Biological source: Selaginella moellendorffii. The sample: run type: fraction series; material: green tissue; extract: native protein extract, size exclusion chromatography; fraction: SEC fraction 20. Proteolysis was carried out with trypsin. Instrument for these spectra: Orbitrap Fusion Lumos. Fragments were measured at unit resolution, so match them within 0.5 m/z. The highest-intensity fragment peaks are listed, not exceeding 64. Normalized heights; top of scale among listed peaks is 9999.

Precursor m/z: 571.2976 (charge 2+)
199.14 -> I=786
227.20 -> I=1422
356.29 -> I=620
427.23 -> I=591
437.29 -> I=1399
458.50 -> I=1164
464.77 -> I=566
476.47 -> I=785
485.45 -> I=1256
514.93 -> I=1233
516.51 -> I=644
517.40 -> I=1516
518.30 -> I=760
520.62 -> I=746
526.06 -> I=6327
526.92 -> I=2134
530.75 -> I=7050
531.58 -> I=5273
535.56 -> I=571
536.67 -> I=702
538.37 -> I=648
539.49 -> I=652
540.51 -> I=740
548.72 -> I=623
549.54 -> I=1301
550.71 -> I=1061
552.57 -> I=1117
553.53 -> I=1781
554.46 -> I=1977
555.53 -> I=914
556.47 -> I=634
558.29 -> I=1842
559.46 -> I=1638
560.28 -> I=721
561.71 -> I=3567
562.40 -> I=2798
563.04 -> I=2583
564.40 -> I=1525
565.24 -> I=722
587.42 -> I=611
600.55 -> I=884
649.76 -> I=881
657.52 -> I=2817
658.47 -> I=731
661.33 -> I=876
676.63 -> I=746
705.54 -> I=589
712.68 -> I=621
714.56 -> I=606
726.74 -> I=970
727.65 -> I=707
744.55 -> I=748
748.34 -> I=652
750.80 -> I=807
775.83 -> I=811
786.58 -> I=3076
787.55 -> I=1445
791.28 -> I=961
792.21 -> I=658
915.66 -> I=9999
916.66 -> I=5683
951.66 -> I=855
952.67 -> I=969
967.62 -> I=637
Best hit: LLEEGYYVR
Confidence in the match: 0.99
Modified residues: none
Formula: C53H80N12O16
Calculated mass: 1140.5815 Da
Bonds covered: 7 of 8
What each peak is: b(2) at 227.20; b(3) at 356.29; y(3) at 437.29; y(7)²⁺ at 458.50; b(4) at 485.45; y(8)²⁺ at 514.93; prec-H2O²⁺ at 562.40; y(4) at 600.55; y(5) at 657.52; y(5) M+1 at 658.47; b(6) at 705.54; y(6) at 786.58; y(6) M+1 at 787.55; y(7) at 915.66; y(7) M+1 at 916.66; b(8) at 967.62